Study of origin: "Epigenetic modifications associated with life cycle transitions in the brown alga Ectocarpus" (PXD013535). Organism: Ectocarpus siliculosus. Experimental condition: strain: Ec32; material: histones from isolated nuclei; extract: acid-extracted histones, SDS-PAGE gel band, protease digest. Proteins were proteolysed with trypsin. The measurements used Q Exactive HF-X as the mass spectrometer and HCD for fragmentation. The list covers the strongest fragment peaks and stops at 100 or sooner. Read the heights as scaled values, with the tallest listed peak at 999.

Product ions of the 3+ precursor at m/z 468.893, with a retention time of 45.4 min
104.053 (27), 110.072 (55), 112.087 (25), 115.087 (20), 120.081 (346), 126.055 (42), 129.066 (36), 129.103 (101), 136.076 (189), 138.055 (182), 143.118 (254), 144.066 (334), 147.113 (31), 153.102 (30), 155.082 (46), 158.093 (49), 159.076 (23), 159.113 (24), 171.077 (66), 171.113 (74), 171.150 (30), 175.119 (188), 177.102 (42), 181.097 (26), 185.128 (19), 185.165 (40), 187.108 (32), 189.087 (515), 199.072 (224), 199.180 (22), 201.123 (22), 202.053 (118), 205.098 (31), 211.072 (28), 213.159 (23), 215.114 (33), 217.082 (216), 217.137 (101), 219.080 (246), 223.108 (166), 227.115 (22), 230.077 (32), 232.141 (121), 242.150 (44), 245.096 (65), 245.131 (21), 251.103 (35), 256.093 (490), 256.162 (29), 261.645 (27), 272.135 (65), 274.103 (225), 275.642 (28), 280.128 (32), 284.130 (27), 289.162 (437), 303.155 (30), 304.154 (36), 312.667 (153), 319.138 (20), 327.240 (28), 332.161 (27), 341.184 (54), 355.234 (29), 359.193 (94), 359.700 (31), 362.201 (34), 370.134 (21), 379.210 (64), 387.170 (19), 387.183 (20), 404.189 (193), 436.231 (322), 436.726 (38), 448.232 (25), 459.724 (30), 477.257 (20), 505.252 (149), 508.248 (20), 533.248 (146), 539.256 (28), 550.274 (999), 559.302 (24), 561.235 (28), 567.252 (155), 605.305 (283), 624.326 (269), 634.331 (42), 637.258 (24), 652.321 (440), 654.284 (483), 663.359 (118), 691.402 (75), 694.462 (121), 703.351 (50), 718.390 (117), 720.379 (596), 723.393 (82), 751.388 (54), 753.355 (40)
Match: SRGFGFVSYDNR 99%
Mods: none
Calculated monoisotopic mass: 1403.6582 Da
Intensity explained: 29%
Cleavages seen: 8 of 11
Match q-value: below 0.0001
From protein: RRM domain-containing protein (Esi_0079_0044, D7G6S0)
Residues: 201-212
Taxon: Ectocarpus siliculosus
Order not shown by the fragments: S1-F4
Marked peaks:
175.119 → y1
289.162 → y2
404.189 → y3
567.252 → y4
284.130 → y4++
654.284 → y5
753.355 → y6
448.232 → b4
505.252 → b5
652.321 → b6
751.388 → b7
158.093 → y1-NH3
272.135 → y2-NH3
637.258 → y5-NH3
227.115 → b2-NH3
477.257 → a5
624.326 → a6
723.393 → a7
112.087 → imm(R-NH3)
120.081 → imm(F)
136.076 → imm(Y)